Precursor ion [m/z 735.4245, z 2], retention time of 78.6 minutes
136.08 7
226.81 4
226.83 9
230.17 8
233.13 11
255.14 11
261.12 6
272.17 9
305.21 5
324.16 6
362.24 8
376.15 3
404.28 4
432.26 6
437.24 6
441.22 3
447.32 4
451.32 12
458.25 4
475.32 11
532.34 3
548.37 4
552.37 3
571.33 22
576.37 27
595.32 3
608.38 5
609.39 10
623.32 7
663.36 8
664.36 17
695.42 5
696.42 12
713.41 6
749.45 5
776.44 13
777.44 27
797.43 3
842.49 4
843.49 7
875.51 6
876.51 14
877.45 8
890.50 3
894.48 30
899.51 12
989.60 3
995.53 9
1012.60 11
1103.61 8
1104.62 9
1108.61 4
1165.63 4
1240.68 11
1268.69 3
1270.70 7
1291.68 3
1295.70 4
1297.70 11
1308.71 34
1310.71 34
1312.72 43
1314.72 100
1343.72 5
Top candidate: [TMTpro]-GLTPPELWPR (99%)
Modifications: a TMTpro tag on the N-terminus
Molecular formula: C63[13C]7H109N15[15N]2O17
Calculated mass: 1468.8363 Da
Share of listed intensity explained: 29%
Bond coverage: 7 of 9
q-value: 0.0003
Precursor neutral mass: 1468.834 Da
Order taken from the database: P5-E6, P9-R10
Peak annotations: {"272.17": "y2+", "458.25": "y3+", "571.33": "y4+", "797.43": "y6+", "894.48": "y7+", "995.53": "y8+", "1108.61": "y9+", "362.24": "b1+", "475.32": "b2+", "576.37": "b3+", "899.51": "b6+", "1012.60": "b7+", "255.14": "y2-NH3+", "441.22": "y3-NH3+", "877.45": "y7-NH3+", "447.32": "a2+", "548.37": "a3+", "324.16": "int. PPE", "437.24": "int. PPEL", "623.32": "int. PPELW", "305.21": "tag ion"}
Probably mixed in: [TMTpro]-SNTGLVIDPYFSGTK[TMTpro], charge 3, m/z 736.41; its peaks: y1+ 451.32, y2+ 552.37, y3+ 609.39, b4+ 664.36, y4+ 696.42, b5+ 777.44, y5+ 843.49, b6+ 876.51, b7+ 989.60, y7+ 1103.61, b8+ 1104.62

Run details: Protein cleavage by trypsin. Acquisition was done on Orbitrap Fusion Lumos.